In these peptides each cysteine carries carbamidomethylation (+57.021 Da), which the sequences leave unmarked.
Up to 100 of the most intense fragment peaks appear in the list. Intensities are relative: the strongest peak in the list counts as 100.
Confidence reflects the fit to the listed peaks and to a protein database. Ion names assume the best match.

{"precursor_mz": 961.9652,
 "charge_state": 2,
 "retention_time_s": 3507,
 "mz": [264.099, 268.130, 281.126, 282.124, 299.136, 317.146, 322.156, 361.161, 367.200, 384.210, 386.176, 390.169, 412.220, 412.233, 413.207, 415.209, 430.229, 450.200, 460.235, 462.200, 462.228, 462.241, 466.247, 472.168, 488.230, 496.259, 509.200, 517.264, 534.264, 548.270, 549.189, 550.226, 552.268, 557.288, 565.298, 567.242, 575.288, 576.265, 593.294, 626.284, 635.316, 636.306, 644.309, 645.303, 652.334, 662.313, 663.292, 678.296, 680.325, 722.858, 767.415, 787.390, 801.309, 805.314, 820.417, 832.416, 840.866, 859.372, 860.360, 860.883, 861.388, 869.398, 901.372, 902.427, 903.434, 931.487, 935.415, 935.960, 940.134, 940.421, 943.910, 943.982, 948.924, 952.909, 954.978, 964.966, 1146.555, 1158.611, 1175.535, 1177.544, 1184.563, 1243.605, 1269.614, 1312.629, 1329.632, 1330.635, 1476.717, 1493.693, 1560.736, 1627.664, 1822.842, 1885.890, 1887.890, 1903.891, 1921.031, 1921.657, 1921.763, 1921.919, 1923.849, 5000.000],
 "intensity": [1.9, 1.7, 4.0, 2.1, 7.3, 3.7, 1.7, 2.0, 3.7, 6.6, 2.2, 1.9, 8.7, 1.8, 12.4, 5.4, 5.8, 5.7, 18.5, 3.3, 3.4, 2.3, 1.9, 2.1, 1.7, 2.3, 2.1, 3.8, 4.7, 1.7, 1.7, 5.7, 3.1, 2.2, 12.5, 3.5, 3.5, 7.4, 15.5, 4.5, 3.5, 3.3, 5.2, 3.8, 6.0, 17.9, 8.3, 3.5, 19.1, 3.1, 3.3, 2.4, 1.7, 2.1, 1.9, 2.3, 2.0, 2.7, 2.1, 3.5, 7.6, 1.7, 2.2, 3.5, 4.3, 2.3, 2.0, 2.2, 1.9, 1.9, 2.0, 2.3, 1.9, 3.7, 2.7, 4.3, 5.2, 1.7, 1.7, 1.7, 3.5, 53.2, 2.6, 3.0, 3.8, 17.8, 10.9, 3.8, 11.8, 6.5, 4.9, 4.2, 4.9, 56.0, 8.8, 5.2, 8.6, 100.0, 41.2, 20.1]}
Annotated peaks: 367.200 -> y3 +GYK, 565.298 -> y5 +PT, 652.334 -> y6 +S, 902.427 -> y8 +YS, 1146.555 -> y10 +PF, 1243.605 -> y11 +P, 1330.635 -> y12 +S, 1493.693 -> y13 +Y, 317.146 -> b3 +QTS, 430.229 -> b4 +I, 593.294 -> b5 +Y, 680.325 -> b6 +S, 1184.563 -> b10, 548.270 -> y5-NH3, 1312.629 -> y12-H2O, 299.136 -> b3-H2O, 412.220 -> b4-H2O, 413.207 -> b4-NH3, 575.288 -> b5-H2O, 576.265 -> b5-NH3, 662.313 -> b6-H2O, 663.292 -> b6-NH3
Putative peptide: QTSIYSPPFYSSPTGYK (prob. 99%)
Mods: none; Molecular formula: C90H127N19O28; Calculated mass: 1921.9098 Da; Share of listed intensity explained: 31%; Bonds covered: 10 of 16; Order not fixed by the main ion series: Q1-S3, P8-F9, P13-T14, G15-K17

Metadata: The sample analysed here came from Adineta vaga. The sample: material: whole animal soluble protein extract. The enzyme used for digestion was trypsin. Data were collected on timsTOF Pro.